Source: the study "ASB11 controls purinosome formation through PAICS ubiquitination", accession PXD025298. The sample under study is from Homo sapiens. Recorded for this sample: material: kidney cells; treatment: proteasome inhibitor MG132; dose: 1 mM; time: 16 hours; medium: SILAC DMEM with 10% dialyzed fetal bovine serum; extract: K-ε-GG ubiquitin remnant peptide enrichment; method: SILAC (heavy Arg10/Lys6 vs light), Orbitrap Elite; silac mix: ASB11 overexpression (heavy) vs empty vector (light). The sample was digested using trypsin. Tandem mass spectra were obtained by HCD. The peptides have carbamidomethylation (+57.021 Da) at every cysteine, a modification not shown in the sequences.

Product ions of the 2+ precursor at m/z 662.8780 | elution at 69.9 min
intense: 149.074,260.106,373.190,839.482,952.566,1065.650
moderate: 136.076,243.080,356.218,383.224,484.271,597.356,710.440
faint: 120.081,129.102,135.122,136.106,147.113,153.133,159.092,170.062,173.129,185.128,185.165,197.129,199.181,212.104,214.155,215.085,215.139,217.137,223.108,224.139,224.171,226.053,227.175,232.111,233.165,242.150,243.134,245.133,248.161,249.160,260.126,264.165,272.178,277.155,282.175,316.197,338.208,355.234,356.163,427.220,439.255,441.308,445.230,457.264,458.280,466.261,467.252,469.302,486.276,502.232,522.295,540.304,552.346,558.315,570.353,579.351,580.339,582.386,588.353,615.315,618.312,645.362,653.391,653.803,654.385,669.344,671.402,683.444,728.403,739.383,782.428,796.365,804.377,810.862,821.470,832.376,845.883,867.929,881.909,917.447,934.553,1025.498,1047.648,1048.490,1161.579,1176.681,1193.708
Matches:
1) MQLLEIITTEK[Label:13C(6)]: 0.99
Modified residues: a heavy SILAC label on K11
Calculated monoisotopic mass: 1323.7415 Da
Source protein: Trifunctional enzyme subunit alpha, mitochondrial (HADHA, P40939)
Protein positions: 506-516
Fragment assignments: {"y1-H2O": 135.12, "y1-NH3": 136.11, "y1": 153.13, "internal-IT-H2O": 197.13, "internal-LL-CO": 199.18, "internal-QL-CO": 214.16, "internal-IT": 215.14, "internal-LL": 227.18, "a2": 232.11, "internal-QL": 242.15, "b2-NH3": 243.08, "internal-LE": 243.13, "b2": 260.11, "y2-H2O": 264.17, "y2": 282.18, "internal-LLE-H2O": 338.21, "internal-QLL": 355.23, "b3-NH3": 356.16, "internal-LLE": 356.22, "b3": 373.19, "y3": 383.22, "internal-ITTE": 445.23, "internal-EIIT": 457.26, "a4": 458.28, "y4-H2O": 466.26, "internal-LLEI": 469.30, "y4": 484.27, "b4": 486.28, "y5-H2O": 579.35, "y10-H2O++": 588.35, "y5": 597.36, "b5": 615.32, "y6": 710.44, "b6": 728.40, "y7-H2O": 821.47, "y7": 839.48, "y8-H2O": 934.55, "y8": 952.57, "y9-H2O": 1047.65, "y9": 1065.65, "y10-NH3": 1176.68, "y10": 1193.71}